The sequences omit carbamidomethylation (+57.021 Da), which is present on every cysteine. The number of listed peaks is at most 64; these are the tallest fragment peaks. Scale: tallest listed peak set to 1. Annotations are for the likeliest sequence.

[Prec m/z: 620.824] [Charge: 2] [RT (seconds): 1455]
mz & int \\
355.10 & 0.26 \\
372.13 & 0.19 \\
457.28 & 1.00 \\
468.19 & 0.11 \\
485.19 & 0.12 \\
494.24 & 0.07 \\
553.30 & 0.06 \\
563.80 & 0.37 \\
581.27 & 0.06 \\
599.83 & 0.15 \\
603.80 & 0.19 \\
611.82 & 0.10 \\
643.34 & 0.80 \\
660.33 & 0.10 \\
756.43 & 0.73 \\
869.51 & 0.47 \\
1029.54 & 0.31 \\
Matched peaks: 457.28 y5, 468.19 b4-NH3, 563.80 y11^2, 581.27 b5-NH3, 611.82 precursor-H2O^2, 643.34 y7, 756.43 y8, 869.51 y9, 1029.54 y10
Likeliest peptide: NPCLIGEPGVGK
Match probability: 99%
Could also be: none
Modifications: only the fixed ones | Chemical formula: C53H89N15O17S | Share of listed intensity explained: 78% | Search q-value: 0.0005 | Specificity: one end was not made by the enzyme

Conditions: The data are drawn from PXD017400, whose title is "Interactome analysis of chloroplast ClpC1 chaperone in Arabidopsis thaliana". Taxon: Arabidopsis thaliana. Protease for the digest: trypsin. Instrument | Q Exactive.